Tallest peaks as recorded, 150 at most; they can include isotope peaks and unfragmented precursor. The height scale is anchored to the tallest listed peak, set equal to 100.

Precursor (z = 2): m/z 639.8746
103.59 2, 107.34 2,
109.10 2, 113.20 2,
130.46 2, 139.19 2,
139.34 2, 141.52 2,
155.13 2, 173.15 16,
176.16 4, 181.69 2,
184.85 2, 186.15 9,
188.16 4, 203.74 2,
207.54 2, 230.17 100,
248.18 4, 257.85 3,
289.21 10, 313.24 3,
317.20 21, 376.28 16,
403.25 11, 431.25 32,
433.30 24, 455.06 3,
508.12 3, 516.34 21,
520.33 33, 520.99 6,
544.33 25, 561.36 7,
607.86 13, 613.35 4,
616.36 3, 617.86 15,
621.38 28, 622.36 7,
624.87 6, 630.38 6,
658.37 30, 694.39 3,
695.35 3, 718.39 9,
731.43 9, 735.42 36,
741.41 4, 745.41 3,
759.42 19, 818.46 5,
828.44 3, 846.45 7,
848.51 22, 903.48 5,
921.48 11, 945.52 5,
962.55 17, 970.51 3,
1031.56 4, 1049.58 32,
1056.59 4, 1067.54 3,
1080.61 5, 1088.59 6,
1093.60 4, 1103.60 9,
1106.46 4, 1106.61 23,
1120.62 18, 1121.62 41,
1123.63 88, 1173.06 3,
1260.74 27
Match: [+229.1629]-SNLNTSGK[+229.1629] [0.99]
Chemical formula: C48[13C]8H97N13[15N]2O18
Calculated mass: 1277.7345 Da
Precursor error: +0.1 ppm
Taxon: Canis lupus
Observed mass: 1277.735 Da
Order taken from the database: none
Annotated peaks: y1 = 376.28; y2 = 433.30; y3 = 520.33; y4 = 621.38; y5 = 735.42; y6 = 848.51; y7 = 962.55; b1 = 317.20; b2 = 431.25; b3 = 544.33; b4 = 658.37; b5 = 759.42; b6 = 846.45; b7 = 903.48; y5-NH3 = 718.39; y7-NH3 = 945.52; b5-H2O = 741.41; b6-H2O = 828.44; a1 = 289.21; a2 = 403.25; a3 = 516.34; a4 = 630.38; a5 = 731.43; a6 = 818.46; tag ion = 230.17

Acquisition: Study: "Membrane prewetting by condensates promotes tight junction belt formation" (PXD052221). Sample source (organism): Canis lupus familiaris. The protease used was trypsin. Spectrometer: Orbitrap Fusion Lumos.